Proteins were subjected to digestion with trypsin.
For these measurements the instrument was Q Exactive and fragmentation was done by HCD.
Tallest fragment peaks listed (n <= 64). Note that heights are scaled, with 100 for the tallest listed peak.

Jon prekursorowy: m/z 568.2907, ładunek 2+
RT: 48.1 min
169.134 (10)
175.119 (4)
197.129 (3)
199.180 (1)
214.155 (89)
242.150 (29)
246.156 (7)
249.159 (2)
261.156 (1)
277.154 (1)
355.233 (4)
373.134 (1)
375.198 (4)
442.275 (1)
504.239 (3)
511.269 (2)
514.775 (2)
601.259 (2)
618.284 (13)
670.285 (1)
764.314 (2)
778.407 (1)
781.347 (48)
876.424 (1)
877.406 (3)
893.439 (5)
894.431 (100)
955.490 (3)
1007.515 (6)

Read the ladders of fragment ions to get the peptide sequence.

In neutral form, the 2+ precursor at m/z 568.2907 has a mass of 1134.567 Da.

The y-ion series, read from the C-terminus, with a start of 19.018 (water plus a proton):
y1 175.119: +156.101 = R
y2 246.156: +71.037 = A
y3 375.198: +129.042 = E
y4 504.239: +129.041 = E
y5 618.284: +114.045 = N
y6 781.347: +163.063 = Y
y7 894.431: +113.084 = L/I
y8 1007.515: +113.084 = L/I
Subtract the last y ion from the whole peptide (MH+): 128.06 = A with the terminal +57.02

b ladder from the N-terminus, baseline proton = 1.007:
b2 242.150: +241.143 = a gap that may be L/I + Q (this step gives no order)
b3 355.233: +113.083 = L/I

This spectrum was matched to (+57.02)-AIIYNEEAR, which has a computed mass of 1134.567 Da. Note that the steps do not separate L from I.

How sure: strong
Peak annotations: y1 (175.12), a2 (214.16), b2 (242.15), y2 (246.16), IY-CO internal (249.16), IY internal (277.15), b3 (355.23), NEE internal (373.13), y3 (375.20), y4 (504.24), y5-NH3 (601.26), y5 (618.28), y6-NH3 (764.31), y6 (781.35), y7-H2O (876.42), y7-NH3 (877.41), y7 (894.43), y8 (1007.52)